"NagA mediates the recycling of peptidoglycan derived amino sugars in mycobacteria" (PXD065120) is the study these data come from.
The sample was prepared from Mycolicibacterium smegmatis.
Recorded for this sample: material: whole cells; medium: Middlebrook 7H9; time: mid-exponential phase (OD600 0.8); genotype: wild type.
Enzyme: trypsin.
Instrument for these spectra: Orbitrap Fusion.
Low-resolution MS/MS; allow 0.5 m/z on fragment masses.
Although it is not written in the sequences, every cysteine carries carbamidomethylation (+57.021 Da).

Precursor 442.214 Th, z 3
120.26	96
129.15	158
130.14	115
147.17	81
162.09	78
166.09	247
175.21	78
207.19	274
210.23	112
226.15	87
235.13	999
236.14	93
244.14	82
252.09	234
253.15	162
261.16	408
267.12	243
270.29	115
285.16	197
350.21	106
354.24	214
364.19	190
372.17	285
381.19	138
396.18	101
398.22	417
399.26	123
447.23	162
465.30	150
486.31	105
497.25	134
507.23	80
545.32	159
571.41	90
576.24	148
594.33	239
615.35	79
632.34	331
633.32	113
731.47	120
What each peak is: 129.15 y1-H2O+; 147.17 y1+; 207.19 a2+; 235.13 b2+; 244.14 y2-NH3+; 261.16 y2+; 364.19 b3+; 381.19 y3-NH3+; 398.22 y3+; 399.26 y3+ 13C; 447.23 b4-H2O+; 465.30 b4+; 545.32 y4+; 576.24 b5-H2O+; 594.33 b5+; 615.35 y5-NH3+; 632.34 y5+; 633.32 y5+ 13C; 731.47 y6+
Best candidate: PHETEVSFHNK
Estimated confidence: secure, 99%
Modified residues: none | Chemical formula: C58H85N17O19 | Share of listed intensity explained: 60% | Backbone bonds with an ion: 9 of 10 | Neutral mass: 1323.620 Da | Order not shown by the fragments: P1-H2